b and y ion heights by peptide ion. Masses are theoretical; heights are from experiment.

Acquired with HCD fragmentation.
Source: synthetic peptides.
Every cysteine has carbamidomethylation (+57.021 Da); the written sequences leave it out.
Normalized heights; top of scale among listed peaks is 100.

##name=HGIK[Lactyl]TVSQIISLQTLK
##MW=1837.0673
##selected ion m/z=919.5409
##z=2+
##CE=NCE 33
147.113|32 = y1
195.088|100 = b2
260.197|30 = y2
308.172|62 = b3
361.245|41 = y3
462.251|5 = b8^2+
489.303|23 = y4
508.288|60 = b4
518.793|29 = b9^2+
575.335|10 = b10^2+
602.387|20 = y5
609.336|24 = b5
618.851|8 = b11^2+
689.419|57 = y6
708.404|41 = b6
795.436|14 = b7
802.503|29 = y7
915.587|16 = y8
923.495|69 = b8
1036.579|68 = b9
1043.646|7 = y9
1130.678|47 = y10
1149.663|46 = b10
1229.746|29 = y11
1236.695|29 = b11
1330.794|36 = y12
1349.779|11 = b12
1477.837|6 = b13
1530.910|23 = y13
1643.994|9 = y14
1701.016|18 = y15

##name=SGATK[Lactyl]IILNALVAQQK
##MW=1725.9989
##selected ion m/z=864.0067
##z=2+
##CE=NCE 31
145.061|9 = b2
147.113|63 = y1
216.098|22 = b3
275.171|16 = y2
317.146|26 = b4
436.253|38 = y8^2+
474.267|74 = y4
517.262|100 = b5
573.336|77 = y5
630.346|37 = b6
686.420|27 = y6
757.457|28 = y7
791.980|9 = y14^2+
871.500|49 = y8
984.584|40 = y9
1041.594|14 = b10
1097.668|44 = y10
1210.752|60 = y11

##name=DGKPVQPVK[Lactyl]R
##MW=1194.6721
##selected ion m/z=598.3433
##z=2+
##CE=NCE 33
175.119|6 = y1
301.151|3 = b3
375.235|2 = y2
398.203|3 = b4
448.272|10 = y7^2+
474.303|1 = y3
497.272|2 = b5
512.319|5 = y8^2+
540.830|2 = y9^2+
571.356|24 = y4
625.330|2 = b6
699.415|11 = y5
798.483|7 = y6
895.536|100 = y7

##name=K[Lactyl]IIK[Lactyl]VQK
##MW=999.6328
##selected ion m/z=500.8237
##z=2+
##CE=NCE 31
147.113|100 = y1
275.171|19 = y2
314.207|37 = b2
374.240|35 = y3
427.771|1 = b6^2+
574.356|22 = y4
627.408|7 = b4
687.440|76 = y5
726.476|6 = b5
800.524|18 = y6